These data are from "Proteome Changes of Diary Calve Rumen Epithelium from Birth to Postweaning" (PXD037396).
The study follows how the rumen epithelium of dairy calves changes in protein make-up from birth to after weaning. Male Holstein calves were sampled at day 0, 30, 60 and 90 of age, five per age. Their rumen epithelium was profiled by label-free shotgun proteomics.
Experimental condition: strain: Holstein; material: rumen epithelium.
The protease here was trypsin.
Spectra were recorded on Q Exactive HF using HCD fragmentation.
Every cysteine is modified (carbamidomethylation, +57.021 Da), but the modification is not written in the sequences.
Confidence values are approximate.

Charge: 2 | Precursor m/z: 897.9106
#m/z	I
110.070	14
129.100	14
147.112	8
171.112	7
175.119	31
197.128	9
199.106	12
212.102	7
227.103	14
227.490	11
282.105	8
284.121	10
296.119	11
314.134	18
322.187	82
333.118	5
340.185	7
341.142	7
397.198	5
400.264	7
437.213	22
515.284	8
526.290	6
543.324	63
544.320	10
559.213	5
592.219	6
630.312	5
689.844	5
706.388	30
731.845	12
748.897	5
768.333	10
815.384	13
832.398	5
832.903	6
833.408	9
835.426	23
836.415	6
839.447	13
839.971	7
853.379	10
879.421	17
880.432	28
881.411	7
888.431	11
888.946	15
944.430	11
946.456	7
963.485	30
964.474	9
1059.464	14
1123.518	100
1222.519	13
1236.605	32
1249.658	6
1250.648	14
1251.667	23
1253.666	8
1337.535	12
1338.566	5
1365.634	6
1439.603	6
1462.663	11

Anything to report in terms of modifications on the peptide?
No, nothing to report.

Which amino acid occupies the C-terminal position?
Residue: arginine (R).

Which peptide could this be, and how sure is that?
1. MSGGPEICQEYPGTLR (confident, 99%)

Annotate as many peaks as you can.
175.119 -> y1; 543.324 -> y5; 706.388 -> y6; 835.426 -> y7; 963.485 -> y8; 1123.518 -> y9; 1236.605 -> y10; 1365.634 -> y11; 731.845 -> y12 2+; 832.398 -> y15 2+; 333.118 -> b4; 559.213 -> b6; 526.290 -> y5-NH3; 946.456 -> y8-NH3; 212.102 -> internal-GGP; 284.121 -> internal-GPE; 340.185 -> internal-PEI; 341.142 -> internal-GGPE; 832.903 -> y15 2+ 13C; 833.408 -> y15 2+ 13C2

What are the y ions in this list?
y1, y5, y6, y7, y8, y9, y10, y11, y12 and y15.

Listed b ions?
b4 and b6.

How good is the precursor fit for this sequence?
Error -0.6 ppm vs. calculated m/z 897.9111.